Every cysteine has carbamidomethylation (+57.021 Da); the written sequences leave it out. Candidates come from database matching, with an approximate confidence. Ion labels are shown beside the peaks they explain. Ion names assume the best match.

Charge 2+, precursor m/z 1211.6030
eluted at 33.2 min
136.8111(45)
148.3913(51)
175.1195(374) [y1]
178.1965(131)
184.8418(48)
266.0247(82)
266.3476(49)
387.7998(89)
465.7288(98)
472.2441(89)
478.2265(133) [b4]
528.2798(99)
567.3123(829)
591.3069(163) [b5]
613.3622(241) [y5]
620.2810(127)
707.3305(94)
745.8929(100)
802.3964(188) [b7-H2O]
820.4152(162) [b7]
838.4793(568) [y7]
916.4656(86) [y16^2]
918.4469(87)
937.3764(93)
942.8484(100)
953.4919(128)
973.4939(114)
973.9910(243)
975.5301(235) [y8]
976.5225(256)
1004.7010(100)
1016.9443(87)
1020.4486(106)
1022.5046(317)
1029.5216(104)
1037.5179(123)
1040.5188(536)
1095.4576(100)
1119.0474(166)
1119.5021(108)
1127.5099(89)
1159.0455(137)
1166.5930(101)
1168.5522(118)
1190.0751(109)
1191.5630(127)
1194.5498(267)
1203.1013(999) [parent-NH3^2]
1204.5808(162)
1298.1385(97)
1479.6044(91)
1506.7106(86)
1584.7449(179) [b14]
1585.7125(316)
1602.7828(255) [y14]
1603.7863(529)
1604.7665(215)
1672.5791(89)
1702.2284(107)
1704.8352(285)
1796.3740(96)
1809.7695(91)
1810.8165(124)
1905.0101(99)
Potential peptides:
  VSYQLQTPEGQTDHPQPILDR: probable, 90%
Mods: none; Calculated monoisotopic mass: 2421.1925 Da; Intensity explained: 31%; Backbone bonds with an ion: 7 of 20; Precursor neutral mass: 2421.191 Da; Order not fixed by the main ion series: V1-Q4, Q6-T7, P8-D13, P15-Q16, P17-D20

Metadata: The sample: run type: standard. The peptide ions were fragmented by HCD. Material: synthetic peptides.